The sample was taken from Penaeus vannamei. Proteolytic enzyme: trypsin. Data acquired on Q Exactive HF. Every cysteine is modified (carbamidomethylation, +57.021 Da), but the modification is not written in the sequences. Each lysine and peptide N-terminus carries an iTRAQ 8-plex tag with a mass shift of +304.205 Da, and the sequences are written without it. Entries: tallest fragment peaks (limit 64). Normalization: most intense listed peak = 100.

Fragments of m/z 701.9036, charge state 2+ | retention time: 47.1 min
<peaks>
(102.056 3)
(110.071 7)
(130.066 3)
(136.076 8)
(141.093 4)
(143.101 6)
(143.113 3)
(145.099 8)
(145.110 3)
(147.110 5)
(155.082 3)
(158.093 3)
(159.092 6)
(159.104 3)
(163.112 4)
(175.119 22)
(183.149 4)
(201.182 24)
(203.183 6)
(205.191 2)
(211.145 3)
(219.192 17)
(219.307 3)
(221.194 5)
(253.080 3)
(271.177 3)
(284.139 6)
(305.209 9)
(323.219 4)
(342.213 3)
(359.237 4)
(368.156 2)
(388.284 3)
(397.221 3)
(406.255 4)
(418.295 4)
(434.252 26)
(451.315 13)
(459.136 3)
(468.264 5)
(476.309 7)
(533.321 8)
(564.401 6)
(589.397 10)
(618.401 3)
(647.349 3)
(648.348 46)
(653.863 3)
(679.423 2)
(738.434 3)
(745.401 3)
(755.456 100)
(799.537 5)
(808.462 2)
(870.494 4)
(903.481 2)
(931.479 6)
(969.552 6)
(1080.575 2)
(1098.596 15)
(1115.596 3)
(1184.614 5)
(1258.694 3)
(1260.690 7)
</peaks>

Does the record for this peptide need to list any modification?
None.

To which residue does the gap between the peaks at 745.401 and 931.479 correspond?
Measured gap 186.078 versus residue mass 186.079: a match to tryptophan (W).

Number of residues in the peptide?
Residues: 9.

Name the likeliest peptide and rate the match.
EVDPWIAIR [very high, 99%]

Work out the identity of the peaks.
  175.119 y1
  359.237 y3
  755.456 y6
  870.494 y7
  969.552 y8
  434.252 b1
  533.321 b2
  648.348 b3
  745.401 b4
  931.479 b5
  1115.596 b7
  158.093 y1-NH3
  271.177 y2-NH3
  342.213 y3-NH3
  738.434 y6-NH3
  406.255 a1
  903.481 a5
  284.139 internal PW
  397.221 internal PWI
  102.056 imm(E)
  159.092 imm(W)